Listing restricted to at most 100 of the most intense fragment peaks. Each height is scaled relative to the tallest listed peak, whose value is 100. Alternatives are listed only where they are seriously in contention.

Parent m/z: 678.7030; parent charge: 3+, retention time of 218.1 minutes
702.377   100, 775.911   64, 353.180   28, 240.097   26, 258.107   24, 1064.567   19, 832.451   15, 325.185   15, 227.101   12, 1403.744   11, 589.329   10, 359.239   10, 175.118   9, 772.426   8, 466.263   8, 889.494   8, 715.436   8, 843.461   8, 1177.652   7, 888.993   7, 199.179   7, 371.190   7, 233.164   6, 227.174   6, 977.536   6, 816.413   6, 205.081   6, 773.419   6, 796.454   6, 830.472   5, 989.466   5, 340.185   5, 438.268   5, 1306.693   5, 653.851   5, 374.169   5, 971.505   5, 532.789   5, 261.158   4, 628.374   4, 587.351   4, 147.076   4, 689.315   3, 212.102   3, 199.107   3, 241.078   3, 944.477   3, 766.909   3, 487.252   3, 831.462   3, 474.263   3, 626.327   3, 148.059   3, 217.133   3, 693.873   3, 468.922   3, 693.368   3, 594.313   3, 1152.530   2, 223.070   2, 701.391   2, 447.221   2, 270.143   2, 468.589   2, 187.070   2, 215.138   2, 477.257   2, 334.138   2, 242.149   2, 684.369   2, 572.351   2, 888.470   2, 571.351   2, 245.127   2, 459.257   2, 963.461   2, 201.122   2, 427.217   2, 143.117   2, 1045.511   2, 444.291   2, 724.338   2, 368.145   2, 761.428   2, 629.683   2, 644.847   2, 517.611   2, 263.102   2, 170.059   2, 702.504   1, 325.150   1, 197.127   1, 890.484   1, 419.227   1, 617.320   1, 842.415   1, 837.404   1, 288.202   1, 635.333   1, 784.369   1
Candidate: EQIIFPEISFDKIDAIR
P(correct): 99%
Mods: none | Theoretical neutral mass: 2033.0833 Da | Mass error: +1.9 ppm | Share of listed intensity explained: 75% | Backbone bonds with an ion: 15 of 16 | Measured neutral mass: 2033.087 Da
Peak labels:
175.118: y1+
288.202: y2+
359.239: y3+
474.263: y4+
587.351: y5+
715.436: y6+
830.472: y7+
977.536: y8+
1064.567: y9+
532.789: y9++
1177.652: y10+
589.329: y10++
1306.693: y11+
653.851: y11++
1403.744: y12+
702.377: y12++
775.911: y13++
832.451: y14++
888.993: y15++
258.107: b2+
371.190: b3+
644.847: y11-H2O++
693.368: y12-H2O++
766.909: y13-H2O++
240.097: b2-H2O+
241.078: b2-NH3+
353.180: b3-H2O+
466.263: b4-H2O+
187.070: internal DA
199.107: internal PE-CO
199.179: internal II-CO
201.122: internal IS
217.133: internal FP-CO
227.101: internal PE
227.174: internal II
233.164: internal IF-CO
242.149: internal QI
245.127: internal FP
261.158: internal IF
263.102: internal FD
340.185: internal PEI
374.169: internal FPE
427.217: internal PEIS
487.252: internal IFPE
689.315: internal PEISFD
693.873: y12-H2O++ isotope
889.494: y15++ isotope

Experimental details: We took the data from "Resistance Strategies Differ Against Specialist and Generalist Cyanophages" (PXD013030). Sample details: organism: Synechococcus; treatment: cyanophage infection. The digest was prepared with trypsin. The mass spectrometer used was Q Exactive, with HCD as the fragmentation method.